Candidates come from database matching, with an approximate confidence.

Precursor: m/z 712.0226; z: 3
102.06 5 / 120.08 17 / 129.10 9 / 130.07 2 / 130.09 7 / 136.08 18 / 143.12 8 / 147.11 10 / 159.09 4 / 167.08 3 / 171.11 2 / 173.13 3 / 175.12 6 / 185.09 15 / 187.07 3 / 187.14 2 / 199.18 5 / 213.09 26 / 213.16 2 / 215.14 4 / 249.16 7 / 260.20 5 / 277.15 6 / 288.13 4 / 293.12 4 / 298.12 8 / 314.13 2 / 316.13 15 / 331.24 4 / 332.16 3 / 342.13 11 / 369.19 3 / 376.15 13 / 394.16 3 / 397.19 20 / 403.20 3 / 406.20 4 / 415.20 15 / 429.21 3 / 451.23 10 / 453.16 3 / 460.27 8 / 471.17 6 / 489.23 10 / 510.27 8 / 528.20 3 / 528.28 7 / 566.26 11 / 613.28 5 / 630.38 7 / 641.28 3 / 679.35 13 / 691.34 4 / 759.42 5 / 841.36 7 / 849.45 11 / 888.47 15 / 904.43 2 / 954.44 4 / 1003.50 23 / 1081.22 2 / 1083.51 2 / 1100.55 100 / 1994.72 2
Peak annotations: {"147.11": "y1 +K", "260.20": "y2 +L", "331.24": "y3 +A", "460.27": "y4 +E", "630.38": "y6 +GI", "759.42": "y7 +E", "888.47": "y8 +E", "1003.50": "y9 +D", "1100.55": "y10 +P", "316.13": "b2 +EW", "415.20": "b3 +V", "528.28": "b4 +L", "691.34": "b5 +Y", "129.10": "y1-H2O", "130.09": "y1-NH3", "1083.51": "y10-NH3", "298.12": "b2-H2O", "397.19": "b3-H2O", "510.27": "b4-H2O", "102.06": "a1", "288.13": "a2", "143.12": "int(GI-CO)", "171.11": "int(GI)", "185.09": "int(PD-CO)", "187.07": "int(EG)", "187.14": "int(TI-CO)", "213.09": "int(PD)", "213.16": "int(VL)", "215.14": "int(TI)", "249.16": "int(LY-CO)", "277.15": "int(LY)", "293.12": "int(YE)", "342.13": "int(PDE)", "376.15": "int(YET-H2O)", "394.16": "int(YET)", "406.20": "int(LYE)", "471.17": "int(PDEE)", "641.28": "int(PDEEGI)", "136.08": "immonium Y", "159.09": "immonium W"}
Interpretation: EWVLYETIPDEEGIEALK [99%]
Calculated mass: 2133.0518 Da | Error: -2.7 ppm | Share of listed intensity explained: 76% | Bond coverage: 13 of 17 | Protein: Uroporphyrinogen-III synthase (hemD, P21248) | Residues: 162-179 | Residues the ladder does not order: E1-W2, E6-I8, G13-I14

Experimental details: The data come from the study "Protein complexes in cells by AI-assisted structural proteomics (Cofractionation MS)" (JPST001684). Taxonomy: Bacillus subtilis subsp. subtilis str. 168. Sample details: strain: 168. Proteolysis was carried out with trypsin. The data come from Q Exactive.